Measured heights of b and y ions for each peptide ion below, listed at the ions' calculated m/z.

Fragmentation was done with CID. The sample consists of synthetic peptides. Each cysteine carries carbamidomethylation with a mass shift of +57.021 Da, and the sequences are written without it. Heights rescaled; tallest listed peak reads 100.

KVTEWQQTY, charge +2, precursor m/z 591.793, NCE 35
182.081 15 y1
228.171 3 b2
229.634 1 b4++
283.129 26 y2
329.218 9 b3
411.187 23 y3
450.732 2 b7++
458.261 23 b4
501.256 100 b8++
539.246 23 y4
644.340 26 b5
725.325 15 y5
772.399 15 b6
854.368 4 y6
900.457 14 b7
955.416 3 y7
1001.505 11 b8

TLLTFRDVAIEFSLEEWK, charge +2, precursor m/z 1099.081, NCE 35
333.192 14 y2
429.271 2 b4
462.235 9 y3
509.290 3 b9++
565.832 2 b10++
576.339 2 b5
591.277 12 y4
626.316 1 y10++
630.353 2 b11++
675.851 1 y11++
704.361 13 y5
732.440 13 b6
733.364 7 y12++
747.404 5 b13++
791.393 28 y6
803.946 2 b14++
811.415 9 y13++
847.467 36 b7
868.467 3 b15++
884.949 9 y14++
932.988 10 b16++
935.473 11 y15++
938.462 54 y7
946.536 34 b8
992.015 10 y16++
1017.573 50 b9
1026.028 14 b17++
1048.557 11 y17++
1067.504 68 y8
1130.657 100 b10
1180.589 24 y9
1251.626 30 y10
1259.699 94 b11
1350.694 19 y11
1406.768 45 b12
1465.721 20 y12
1493.800 29 b13
1606.884 33 b14
1621.822 2 y13
1735.927 51 b15
1768.891 3 y14
1864.969 94 b16
1869.938 2 y15
1983.022 2 y16

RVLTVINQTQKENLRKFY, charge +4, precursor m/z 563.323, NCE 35
182.081 2 y1
242.815 1 y5+++
329.150 2 y2
341.734 2 b6++
369.261 3 b3
398.756 2 b7++
420.740 11 y6++
442.910 4 y10+++
457.245 2 y3
462.785 3 b8++
470.309 20 b4
470.940 5 b12+++
485.261 5 y7++
513.309 4 b9++
523.611 22 y12+++
546.649 3 b14+++
549.309 6 y8++
569.377 48 b5
594.328 2 y14+++
598.683 2 b15+++
613.346 14 y4
641.385 13 b11++
663.862 48 y10++
665.706 2 y16+++
682.461 26 b6
690.404 19 b17+++
698.728 3 y17+++
705.907 7 b12++
726.430 2 y5
727.891 26 y11++
762.928 2 b13++
784.913 100 y12++
796.504 6 b7
840.473 2 y6
841.455 22 y13++
890.989 2 y14++
924.562 2 b8
969.515 1 y7

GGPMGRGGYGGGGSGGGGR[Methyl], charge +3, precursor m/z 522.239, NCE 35
212.103 10 b3
246.156 3 y2
252.630 3 y6++
281.141 5 y7++
303.178 8 y3
338.162 5 y9++
343.143 8 b4
360.199 26 y4
366.673 15 y10++
400.165 5 b5
417.220 77 y5
445.701 15 b10++
448.204 8 y11++
474.211 18 b11++
476.715 5 y12++
502.722 26 b12++
504.252 41 y6
505.226 13 y13++
531.233 10 b13++
556.266 10 b6
561.274 26 y7
574.749 54 b14++
583.276 8 y14++
603.259 41 b15++
611.787 100 y15++
613.287 13 b7
618.295 18 y8
631.770 8 b16++
670.309 10 b8
675.317 15 y9
677.307 18 y16++
688.792 3 b18++
725.834 10 y17++
732.338 13 y10
833.372 21 b9
890.394 10 b10
947.415 8 b11
1004.437 3 b12

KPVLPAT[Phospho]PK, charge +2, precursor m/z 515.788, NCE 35
226.155 21 b2
244.166 51 y2
248.612 2 y4++
297.138 1 y5++
325.223 6 b3
353.680 1 y6++
394.209 2 b7++
403.215 23 y7++
425.180 3 y3
438.307 33 b4
442.736 2 b8++
451.741 100 y8++
496.217 7 y4
593.269 55 y5
606.397 3 b6
706.354 29 y6
787.411 10 b7
805.422 33 y7
884.464 3 b8
902.475 64 y8

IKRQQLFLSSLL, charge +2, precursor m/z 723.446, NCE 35
245.186 2 y2
398.287 2 b3
419.250 3 y4
457.782 4 b7++
514.324 15 b8++
526.346 3 b4
532.334 3 y5
557.840 14 b9++
601.356 22 b10++
654.405 5 b5
657.898 100 b11++
666.904 10 y11++
679.403 4 y6
767.489 15 b6
914.557 18 b7
1027.641 22 b8
1114.673 3 b9
1201.705 2 b10
1204.705 4 y10

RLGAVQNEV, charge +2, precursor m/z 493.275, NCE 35
247.129 1 y2
270.192 2 b2
361.172 6 y3
370.214 3 b7++
398.251 7 b4
434.735 100 b8++
497.319 2 b5
588.299 2 y5
625.378 16 b6
716.357 2 y7
739.421 6 b7
868.464 9 b8

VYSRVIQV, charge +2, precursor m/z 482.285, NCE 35
246.145 16 y2
263.139 13 b2
350.171 2 b3
351.219 1 y6++
359.229 6 y3
423.745 100 b7++
432.751 7 y7++
458.297 2 y4
506.272 2 b4
605.341 7 b5
614.398 1 y5
701.430 38 y6
718.425 45 b6
846.483 13 b7
864.494 3 y7

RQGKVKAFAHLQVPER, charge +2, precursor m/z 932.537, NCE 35
342.188 4 b3
401.214 19 y3
470.283 4 b4
500.283 6 y4
548.799 4 y9++
562.328 4 b10++
569.352 4 b5
618.870 9 b11++
628.341 8 y5
682.899 28 b12++
697.447 11 b6
732.433 55 b13++
741.425 13 y6
768.484 6 b7
780.960 6 b14++
790.457 9 y14++
845.481 43 b15++
854.486 38 y15++
878.484 25 y7
915.552 100 b8
949.521 17 y8
986.589 11 b9
1096.590 23 y9
1123.648 11 b10
1167.627 30 y10
1236.732 9 b11
1295.722 28 y11
1364.791 11 b12
1394.790 15 y12
1463.859 34 b13
1522.885 8 y13
1579.907 21 y14
1689.955 43 b15
1707.965 23 y15

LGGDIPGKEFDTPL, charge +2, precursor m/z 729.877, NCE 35
229.155 22 y2
330.202 5 y3
343.161 14 b4
369.711 3 b8++
425.221 1 y7++
456.245 27 b5
502.258 2 y9++
553.298 5 b6
558.800 2 y10++
565.280 4 b11++
592.298 1 y5
610.320 2 b7
615.804 4 b12++
616.314 4 y11++
644.825 9 y12++
664.330 9 b13++
673.335 7 y13++
721.340 19 y6
738.414 1 b8
849.435 3 y7
867.457 2 b9
906.457 3 y8
1003.509 100 y9
1014.525 4 b10
1116.594 4 y10
1129.552 8 b11
1230.600 51 b12
1231.620 30 y11

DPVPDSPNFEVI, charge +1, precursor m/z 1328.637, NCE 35
611.267 2 b6
718.377 16 y6
805.409 9 y7
822.363 2 b8
969.431 11 b9
1017.489 100 y9
1098.474 27 b10
1116.557 11 y10
1197.542 62 b11
1213.610 5 y11